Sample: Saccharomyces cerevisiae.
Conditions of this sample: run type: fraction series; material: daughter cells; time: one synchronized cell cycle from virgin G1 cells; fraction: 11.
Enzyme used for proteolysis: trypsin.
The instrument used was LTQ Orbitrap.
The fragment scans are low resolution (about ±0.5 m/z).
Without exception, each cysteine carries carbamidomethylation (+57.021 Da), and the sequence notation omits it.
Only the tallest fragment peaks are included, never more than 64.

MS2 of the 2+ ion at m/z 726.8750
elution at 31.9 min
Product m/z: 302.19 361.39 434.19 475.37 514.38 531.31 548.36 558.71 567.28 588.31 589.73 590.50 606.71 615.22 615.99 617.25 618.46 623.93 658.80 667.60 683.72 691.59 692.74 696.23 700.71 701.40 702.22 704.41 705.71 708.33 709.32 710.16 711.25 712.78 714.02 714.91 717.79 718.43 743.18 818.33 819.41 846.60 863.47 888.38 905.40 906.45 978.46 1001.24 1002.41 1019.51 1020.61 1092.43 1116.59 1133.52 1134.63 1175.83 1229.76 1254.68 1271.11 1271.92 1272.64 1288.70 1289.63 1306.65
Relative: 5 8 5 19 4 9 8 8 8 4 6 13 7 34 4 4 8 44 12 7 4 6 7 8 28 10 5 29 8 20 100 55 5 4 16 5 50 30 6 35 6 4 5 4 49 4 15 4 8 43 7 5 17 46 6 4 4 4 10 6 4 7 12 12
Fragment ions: a3 302.19; b4-H2O or y4-H2O 475.37; b5 590.50; b6-H2O 701.40; b6-H2O iso1 702.22; precursor-H2O^2+ 717.79; y7 863.47; b11-H2O 1288.70; b11-NH3 1289.63; b11 1306.65
Candidates, best first: {"DITYPEKLQSMK": 0.55, "PTM(+15.99)STAEIMSKLK": 0.05}
The fragments do not clearly separate these candidates.
Measured neutral mass: 1451.735 Da